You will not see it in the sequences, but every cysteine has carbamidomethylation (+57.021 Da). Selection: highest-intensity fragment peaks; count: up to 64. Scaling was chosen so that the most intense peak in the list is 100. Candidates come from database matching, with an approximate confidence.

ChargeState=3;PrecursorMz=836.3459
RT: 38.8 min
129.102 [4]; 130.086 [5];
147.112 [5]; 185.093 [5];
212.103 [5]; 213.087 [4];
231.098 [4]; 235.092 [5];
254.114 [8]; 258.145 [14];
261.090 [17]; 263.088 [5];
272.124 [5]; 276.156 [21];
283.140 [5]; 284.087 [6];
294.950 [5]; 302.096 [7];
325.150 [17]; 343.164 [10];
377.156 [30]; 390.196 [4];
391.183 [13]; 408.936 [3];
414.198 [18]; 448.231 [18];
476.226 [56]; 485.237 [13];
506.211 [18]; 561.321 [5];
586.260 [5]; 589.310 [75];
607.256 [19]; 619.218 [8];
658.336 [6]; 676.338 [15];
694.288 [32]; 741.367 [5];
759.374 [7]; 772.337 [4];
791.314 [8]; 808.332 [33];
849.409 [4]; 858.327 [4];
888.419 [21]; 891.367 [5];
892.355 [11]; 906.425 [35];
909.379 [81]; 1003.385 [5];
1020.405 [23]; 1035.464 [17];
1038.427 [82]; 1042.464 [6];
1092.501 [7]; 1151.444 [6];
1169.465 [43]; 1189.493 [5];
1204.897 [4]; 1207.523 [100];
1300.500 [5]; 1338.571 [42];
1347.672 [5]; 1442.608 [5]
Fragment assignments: 1207.52 is b11, 1038.43 is y9, 909.38 is y8, 589.31 is b5, 476.23 is b4, 1169.47 is y10, 1338.57 is b12, 906.43 is b8, 808.33 is y7, 694.29 is y6, 377.16 is b3, 1020.41 is y9-H2O, 888.42 is b8-H2O, 276.16 is y2, 607.26 is y5, 448.23 is a4, 506.21 is y4, 261.09 is int ME, 1035.46 is b9, 676.34 is b6, 258.15 is y2-H2O, 391.18 is y3, 892.36 is y8-NH3, 791.31 is y7-NH3, 1092.50 is b10, 759.37 is b7-H2O, 302.10 is int EGD, 284.09 is int EGD-H2O, 658.34 is b6-H2O, 1151.44 is y10-H2O, 263.09 is int MM, 891.37 is y8-H2O, 212.10 is a2, 235.09 is int MM-CO, 147.11 is y1, 1300.50 is y11, 130.09 is y1-NH3, 129.10 is y1-H2O, 231.10 is int TE, 213.09 is int TE-H2O
Match: [Gln->pyro-Glu]-QQHVISTEEGDMMETNSTDDEK (0.99)
Molecular formula: C99H155N27O45S2 | Bonds covered: 18 of 21 | Protein match: Histone deacetylase complex subunit SAP130 (SAP130, Q9H0E3) | Residues: 839-860 | Species: Homo sapiens | Stretches of unproven order: Q1-H3, T7-E8

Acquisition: The sample was sourced from Homo sapiens. Digestion enzyme: trypsin. The peptide ions were fragmented by HCD.